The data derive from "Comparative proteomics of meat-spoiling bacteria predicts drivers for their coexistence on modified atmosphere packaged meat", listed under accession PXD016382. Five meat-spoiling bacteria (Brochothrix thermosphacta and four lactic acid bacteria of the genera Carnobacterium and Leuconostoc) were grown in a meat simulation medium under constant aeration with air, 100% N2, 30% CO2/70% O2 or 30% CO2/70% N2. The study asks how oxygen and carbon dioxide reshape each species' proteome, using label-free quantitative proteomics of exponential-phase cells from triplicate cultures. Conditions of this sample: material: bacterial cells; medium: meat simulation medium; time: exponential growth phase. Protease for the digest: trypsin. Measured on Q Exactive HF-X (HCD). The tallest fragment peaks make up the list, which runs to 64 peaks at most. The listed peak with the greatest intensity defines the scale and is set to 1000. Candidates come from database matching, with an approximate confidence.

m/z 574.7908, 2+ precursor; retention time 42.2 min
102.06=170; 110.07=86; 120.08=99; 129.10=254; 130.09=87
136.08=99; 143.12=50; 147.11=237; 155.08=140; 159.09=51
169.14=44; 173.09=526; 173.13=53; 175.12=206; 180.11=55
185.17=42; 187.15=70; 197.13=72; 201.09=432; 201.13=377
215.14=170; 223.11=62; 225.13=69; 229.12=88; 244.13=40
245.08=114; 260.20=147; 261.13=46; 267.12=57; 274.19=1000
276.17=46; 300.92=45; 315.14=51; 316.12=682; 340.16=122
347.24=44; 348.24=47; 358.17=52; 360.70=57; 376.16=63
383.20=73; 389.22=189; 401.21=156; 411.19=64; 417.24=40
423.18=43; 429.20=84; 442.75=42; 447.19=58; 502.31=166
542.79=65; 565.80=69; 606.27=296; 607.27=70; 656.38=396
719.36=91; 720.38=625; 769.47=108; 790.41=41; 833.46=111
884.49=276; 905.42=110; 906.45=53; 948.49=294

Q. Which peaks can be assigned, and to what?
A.
y1 175.12
y2 274.19
y3 389.22
y4 502.31
y6 720.38
y6^2 360.70
y7 833.46
y7^2 417.24
y8 948.49
b2 201.09
b3 316.12
b4 429.20
y6-64 656.38
y7-64 769.47
y8-64 884.49
b4-18 411.19
a2 173.09
a4 401.21
p-64^2 542.79
internal DI-28 201.13
internal DI 229.12
internal ED 245.08
internal IM[Oxidation] 261.13
internal DIM[Oxidation] 376.16
internal DIM[Oxidation]A 447.19
imm(E) 102.06

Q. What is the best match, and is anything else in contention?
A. AEDIM[Oxidation]ALDVR (confidence 99%)
Likely interfering peptide: EIDALGGEMGR (2+), giving b3 358.17, y6 606.27, y7 719.36, y9 905.42